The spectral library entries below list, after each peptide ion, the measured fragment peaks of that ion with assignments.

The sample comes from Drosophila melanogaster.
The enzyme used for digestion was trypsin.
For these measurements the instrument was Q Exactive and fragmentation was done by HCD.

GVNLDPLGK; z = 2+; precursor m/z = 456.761
(102.055) 0.03
(110.072) 0.10
(111.044) 0.03
(120.081) 0.16
(128.071) 0.03
(129.102) 1.00 = a2+
(130.086) 0.06 = y1-NH3+
(136.076) 0.06
(143.081) 0.16
(147.113) 0.07 = y1+
(155.081) 0.05
(155.118) 0.02
(157.097) 0.18 = b2+
(161.092) 0.03
(166.052) 0.02
(166.086) 0.04
(173.128) 0.03
(175.119) 0.06
(183.113) 0.04
(183.149) 0.06 = int(PL-CO)
(185.092) 0.02 = int(DP-CO)
(186.124) 0.03 = y2-H2O+
(187.121) 0.02
(187.144) 0.03
(197.129) 0.02
(199.180) 0.05
(200.139) 0.09 = int(NL-CO)
(201.123) 0.04 = int(LD-CO)
(204.134) 0.22 = y2+
(207.113) 0.05
(211.107) 0.03
(211.144) 0.03 = int(PL)
(213.087) 0.02 = int(DP)
(215.138) 0.02
(223.082) 0.02
(223.108) 0.03
(226.119) 0.02
(228.134) 0.08 = int(NL)
(229.117) 0.02 = int(LD)
(234.145) 0.02
(235.107) 0.03
(253.118) 0.10
(268.165) 0.04 = int(PLG)
(271.140) 0.08 = b3+
(285.155) 0.02
(286.175) 0.02
(303.167) 0.02
(317.218) 0.05 = y3+
(326.171) 0.03 = int(LDP)
(343.161) 0.04 = int(NLD)
(361.689) 0.05
(383.196) 0.02
(396.260) 0.03 = y4-H2O+
(414.271) 0.57 = y4+
(440.210) 0.02
(511.286) 0.02 = y5-H2O+
(529.298) 0.12 = y5+
(642.383) 0.06 = y6+
(652.369) 0.02
(672.396) 0.02
(711.290) 0.02
(739.400) 0.06 = y7-NH3+
(756.424) 0.18 = y7+
(759.427) 0.02
Match probability: 0.99

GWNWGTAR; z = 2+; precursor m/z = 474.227
(102.055) 0.05
(110.072) 0.09
(112.087) 0.04 = Imm-R-NH3
(115.087) 0.03
(116.071) 0.02
(120.081) 0.11
(123.117) 0.03
(129.102) 0.09
(130.065) 0.25
(130.086) 0.04
(132.081) 0.75
(136.076) 0.06
(147.113) 0.06
(158.093) 0.08 = y1-NH3+
(159.091) 0.23 = Imm-W
(169.076) 0.04
(170.060) 0.08
(171.091) 0.05
(173.128) 0.03
(175.119) 0.28 = y1+
(187.086) 0.48
(187.106) 0.02
(198.103) 0.03
(199.086) 0.10
(201.123) 0.04
(202.082) 0.04
(212.104) 0.03
(216.112) 0.82 = a2+
(226.098) 0.04 = b2-H2O+
(227.082) 0.04
(229.130) 0.07 = y2-NH3+
(244.108) 0.64 = b2+
(246.156) 0.07 = y2+
(256.108) 0.03
(273.135) 0.14 = int(WN-CO)
(284.102) 0.06
(287.143) 0.03 = y5-NH3++
(301.129) 0.09 = int(WN)
(329.113) 0.03
(330.182) 0.03
(335.192) 0.03
(335.650) 0.04
(344.162) 0.06 = y6-NH3++
(347.203) 0.09 = y3+
(358.150) 0.10 = b3+
(369.188) 0.03
(383.668) 0.04
(386.215) 0.04 = y4-H2O+
(387.199) 0.07 = y4-NH3+
(404.225) 0.75 = y4+
(414.693) 0.06
(417.213) 0.04
(465.714) 0.08 = prec-NH3++
(541.233) 0.02
(556.252) 0.03
(573.277) 0.06 = y5-NH3+
(590.304) 0.55 = y5+
(649.351) 0.05
(660.318) 0.03
(669.310) 0.04
(670.299) 0.03
(686.335) 0.03 = y6-H2O+
(687.321) 0.33 = y6-NH3+
(704.347) 1.00 = y6+
Match probability: 0.99